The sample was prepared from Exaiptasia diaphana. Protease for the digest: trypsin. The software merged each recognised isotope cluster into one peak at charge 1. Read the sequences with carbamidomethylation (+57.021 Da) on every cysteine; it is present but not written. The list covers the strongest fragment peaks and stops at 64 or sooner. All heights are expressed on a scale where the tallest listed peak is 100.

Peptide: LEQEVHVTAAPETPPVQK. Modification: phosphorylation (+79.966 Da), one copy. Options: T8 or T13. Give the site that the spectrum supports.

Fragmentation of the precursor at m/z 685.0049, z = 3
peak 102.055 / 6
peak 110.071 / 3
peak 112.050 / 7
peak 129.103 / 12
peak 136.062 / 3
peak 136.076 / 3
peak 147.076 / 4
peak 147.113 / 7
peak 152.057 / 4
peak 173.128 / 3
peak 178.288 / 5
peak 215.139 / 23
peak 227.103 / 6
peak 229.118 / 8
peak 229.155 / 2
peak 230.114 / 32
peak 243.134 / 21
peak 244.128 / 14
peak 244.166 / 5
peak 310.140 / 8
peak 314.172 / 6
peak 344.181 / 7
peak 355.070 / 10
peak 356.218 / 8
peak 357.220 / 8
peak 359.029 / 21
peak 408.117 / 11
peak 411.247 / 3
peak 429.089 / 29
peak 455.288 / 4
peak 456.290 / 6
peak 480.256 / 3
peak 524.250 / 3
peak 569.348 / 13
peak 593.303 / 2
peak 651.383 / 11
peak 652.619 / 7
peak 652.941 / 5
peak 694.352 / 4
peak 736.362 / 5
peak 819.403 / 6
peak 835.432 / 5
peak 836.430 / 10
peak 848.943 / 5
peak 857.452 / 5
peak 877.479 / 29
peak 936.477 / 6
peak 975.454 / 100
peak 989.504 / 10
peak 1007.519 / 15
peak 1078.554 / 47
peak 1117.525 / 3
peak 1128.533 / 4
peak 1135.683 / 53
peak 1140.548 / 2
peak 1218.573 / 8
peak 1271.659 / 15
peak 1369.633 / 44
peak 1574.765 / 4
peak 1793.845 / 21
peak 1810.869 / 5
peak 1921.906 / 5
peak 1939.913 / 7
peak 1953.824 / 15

The peptide is LEQEVHVTAAPET(+79.97)PPVQK, with the modification on T13. ion(s): y8 at 975.454, b9 at 1007.519 and b10 at 1078.554 | fits: T13 | does not fit: T8.

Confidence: 99%
Assignments: immonium E (102.055); immonium H (110.071); y1-H2O (129.103); y1 (147.113); a2 (215.139); internal PE (227.103); internal EV (229.118); b2 (243.134); internal TAA (244.128); internal PET(+79.97) (408.117); y6-H3PO4 (651.383); b13-H3PO4²⁺ (694.352); b6 (736.362); b7 (835.432); y8-H3PO4 (877.479); b8 (936.477); y8 (975.454); b9-H2O (989.504); b9 (1007.519); b10 (1078.554); y10 (1117.525); y11 (1218.573); y16-NH3 (1793.845); y16 (1810.869); y17-H2O (1921.906); y17 (1939.913)